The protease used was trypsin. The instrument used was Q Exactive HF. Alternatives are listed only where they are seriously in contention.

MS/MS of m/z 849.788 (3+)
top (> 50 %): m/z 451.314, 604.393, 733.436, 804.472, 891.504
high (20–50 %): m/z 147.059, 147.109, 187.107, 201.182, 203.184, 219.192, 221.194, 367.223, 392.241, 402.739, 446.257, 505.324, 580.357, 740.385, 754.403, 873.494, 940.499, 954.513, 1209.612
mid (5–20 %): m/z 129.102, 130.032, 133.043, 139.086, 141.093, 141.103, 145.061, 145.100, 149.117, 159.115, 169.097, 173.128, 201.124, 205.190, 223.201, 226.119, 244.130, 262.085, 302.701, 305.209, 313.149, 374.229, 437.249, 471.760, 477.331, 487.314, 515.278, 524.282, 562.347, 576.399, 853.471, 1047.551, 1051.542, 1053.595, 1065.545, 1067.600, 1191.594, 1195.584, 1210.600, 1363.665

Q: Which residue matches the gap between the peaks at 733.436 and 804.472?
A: The observed gap, 71.036, agrees with the residue mass of alanine (A), 71.037.

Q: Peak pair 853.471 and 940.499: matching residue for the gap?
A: Taking the difference yields 87.028, in agreement with serine (S), residue mass 87.032.

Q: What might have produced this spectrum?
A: (itraq8)-SLVEASC(pam)SGVSVLSLC(cam)EK(itraq8)
Est. probability: 90%

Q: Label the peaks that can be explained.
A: {"y1": 451.314, "y2": 580.357, "y3": 740.385, "y4": 853.471, "y5": 940.499, "y6": 1053.595, "b1": 392.241, "b2": 505.324, "b3": 604.393, "b4": 733.436, "b5": 804.472, "b6": 891.504, "b7": 1065.545, "b9": 1209.612, "y2-H2O": 562.347, "b2-H2O": 487.314, "b6-H2O": 873.494, "b7-H2O": 1047.551, "b9-H2O": 1191.594, "a2": 477.331, "a3": 576.399, "internal SG": 145.061, "internal VS-H2O": 169.097, "internal LS-CO": 173.128, "internal VS": 187.107, "internal LS": 201.124, "internal SGV-H2O": 226.119, "internal SGV": 244.130, "internal SC(pam)": 262.085, "C(cam) immonium": 133.043, "tag ion": 305.209}

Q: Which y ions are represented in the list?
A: y1, y2, y3, y4, y5 and y6.

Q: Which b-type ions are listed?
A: b1, b2, b3, b4, b5, b6, b7 and b9.

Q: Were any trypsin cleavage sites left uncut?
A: It has none.

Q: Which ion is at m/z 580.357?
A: mz=580.357; ion=y2; description=the last 2 residues (EK), charge 1+